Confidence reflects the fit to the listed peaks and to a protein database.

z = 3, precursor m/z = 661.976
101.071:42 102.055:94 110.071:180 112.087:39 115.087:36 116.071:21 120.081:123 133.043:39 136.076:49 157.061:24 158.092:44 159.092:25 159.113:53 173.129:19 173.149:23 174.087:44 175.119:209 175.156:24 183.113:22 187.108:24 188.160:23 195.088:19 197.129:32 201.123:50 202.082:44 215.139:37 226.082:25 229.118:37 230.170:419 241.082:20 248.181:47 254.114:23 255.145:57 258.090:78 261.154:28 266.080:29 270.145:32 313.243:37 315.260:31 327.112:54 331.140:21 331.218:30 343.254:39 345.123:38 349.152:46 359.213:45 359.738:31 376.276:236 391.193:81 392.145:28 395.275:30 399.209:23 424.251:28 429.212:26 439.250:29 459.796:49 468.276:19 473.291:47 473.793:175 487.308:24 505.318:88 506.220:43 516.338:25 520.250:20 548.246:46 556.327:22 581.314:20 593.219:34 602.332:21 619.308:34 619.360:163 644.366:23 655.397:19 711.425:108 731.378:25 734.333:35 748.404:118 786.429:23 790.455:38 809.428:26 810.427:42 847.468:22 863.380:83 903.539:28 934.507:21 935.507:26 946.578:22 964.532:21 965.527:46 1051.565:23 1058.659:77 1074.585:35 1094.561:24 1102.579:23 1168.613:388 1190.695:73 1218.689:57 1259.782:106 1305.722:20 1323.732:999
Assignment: NSFEDPC[Carbamidomethyl]SLSVENEK[TMT6plex] (very high)
Molecular formula: C80[13C]4H131N20[15N]O32S; Monoisotopic mass: 1982.9094 Da; Backbone bonds with an ion: 9 of 14; Measured neutral mass: 1982.906 Da
Annotation:
102.055 immonium E
120.081 immonium F
133.043 immonium C(cam)
174.087 a2
202.082 b2
230.170 cleaved tag
331.140 b3-H2O
349.152 b3
376.276 y1
487.308 y2-H2O
505.318 y2
593.219 b5
602.332 y3-NH3
619.360 y3
731.378 y4-NH3
748.404 y4
847.468 y5
934.507 y6

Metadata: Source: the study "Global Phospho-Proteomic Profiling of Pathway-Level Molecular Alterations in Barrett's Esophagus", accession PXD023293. Taxon: Homo sapiens. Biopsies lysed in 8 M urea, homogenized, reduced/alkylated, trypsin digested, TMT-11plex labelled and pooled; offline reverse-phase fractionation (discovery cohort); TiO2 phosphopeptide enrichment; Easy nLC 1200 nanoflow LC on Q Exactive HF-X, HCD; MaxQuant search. Sample details: material: esophageal biopsy; multiplexed: Barrett's esophagus, paired adjacent normal and non-Barrett's control biopsies. The enzyme used for digestion was trypsin. Recorded on Q Exactive HF-X. Charge deconvolution was applied to those fragments whose charge was readable.